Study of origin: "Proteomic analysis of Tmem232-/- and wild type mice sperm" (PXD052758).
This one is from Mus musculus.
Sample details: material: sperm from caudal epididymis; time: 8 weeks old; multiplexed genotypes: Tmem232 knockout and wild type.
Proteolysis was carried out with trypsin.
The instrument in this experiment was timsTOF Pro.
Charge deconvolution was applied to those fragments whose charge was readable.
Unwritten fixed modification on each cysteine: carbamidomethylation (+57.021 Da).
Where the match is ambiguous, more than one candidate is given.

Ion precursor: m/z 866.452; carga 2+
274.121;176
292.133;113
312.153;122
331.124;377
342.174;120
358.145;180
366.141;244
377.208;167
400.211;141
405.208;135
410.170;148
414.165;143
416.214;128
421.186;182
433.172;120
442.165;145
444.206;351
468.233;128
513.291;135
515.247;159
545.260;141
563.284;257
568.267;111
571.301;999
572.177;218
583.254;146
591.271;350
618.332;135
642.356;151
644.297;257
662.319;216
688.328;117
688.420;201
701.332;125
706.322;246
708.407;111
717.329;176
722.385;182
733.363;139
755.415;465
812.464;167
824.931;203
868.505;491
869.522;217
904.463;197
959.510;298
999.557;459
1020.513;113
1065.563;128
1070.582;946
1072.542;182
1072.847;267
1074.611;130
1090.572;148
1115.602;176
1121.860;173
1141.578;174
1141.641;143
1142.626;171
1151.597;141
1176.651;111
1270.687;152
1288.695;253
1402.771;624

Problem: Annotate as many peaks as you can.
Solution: y4 571.301 | y6 +LA 755.415 | y7 +L 868.505 | y8 +M 999.557 | y9 +A 1070.582 | y10 +A 1141.641 | y11 +F 1288.695 | b4 331.124 | b5 +L 444.206 | b6 +F 591.271 | b7 +A 662.319 | b8 +A 733.363 | b11 +MLL 1090.572 | y11-H2O 1270.687 | b7-H2O 644.297 | b11-H2O 1072.542 | a5 416.214 | a6 563.284 | int AAM 274.121

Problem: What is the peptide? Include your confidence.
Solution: GTGDLFAAMLLAWTHK
Probability correct: 99%

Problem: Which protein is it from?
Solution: Pyridoxal kinase (Pdxk, Q8K183), residues 232 to 247.

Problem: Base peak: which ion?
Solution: The ion y4 gives the peak at m/z 571.301; it corresponds to the last 4 residues (WTHK), charge 1+.